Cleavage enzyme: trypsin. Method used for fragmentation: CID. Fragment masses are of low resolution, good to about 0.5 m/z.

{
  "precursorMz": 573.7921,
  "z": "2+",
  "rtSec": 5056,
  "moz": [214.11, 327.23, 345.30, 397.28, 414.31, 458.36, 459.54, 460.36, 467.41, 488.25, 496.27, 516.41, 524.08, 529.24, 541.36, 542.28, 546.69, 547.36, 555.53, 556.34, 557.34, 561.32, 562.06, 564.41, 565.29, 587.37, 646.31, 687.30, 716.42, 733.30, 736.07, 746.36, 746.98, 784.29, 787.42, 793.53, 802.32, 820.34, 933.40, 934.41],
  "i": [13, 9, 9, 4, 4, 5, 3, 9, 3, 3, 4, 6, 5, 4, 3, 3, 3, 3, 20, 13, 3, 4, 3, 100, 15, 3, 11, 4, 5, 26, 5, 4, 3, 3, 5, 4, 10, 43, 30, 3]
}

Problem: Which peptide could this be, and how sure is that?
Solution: VNLSSWDPTK
Certainty: confident

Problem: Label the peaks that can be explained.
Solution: b2 = 214.11, b3 = 327.23, y3 = 345.30, b4-NH3 = 397.28, b4 = 414.31, y4 = 460.36, y8^2 = 467.41, precursor-H2O^2 = 564.41, y5 = 646.31, b6 = 687.30, y6-NH3 = 716.42, y6 = 733.30, b7-H2O = 784.29, b7 = 802.32, y7 = 820.34, y8 = 933.40, y8 iso1 = 934.41

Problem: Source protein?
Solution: PH domain-containing protein (A0A8W8LPI9), residues 1772 to 1781; it is shared, with other genes numbering 1.

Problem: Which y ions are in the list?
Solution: y3, y4, y5, y6, y7 and y8.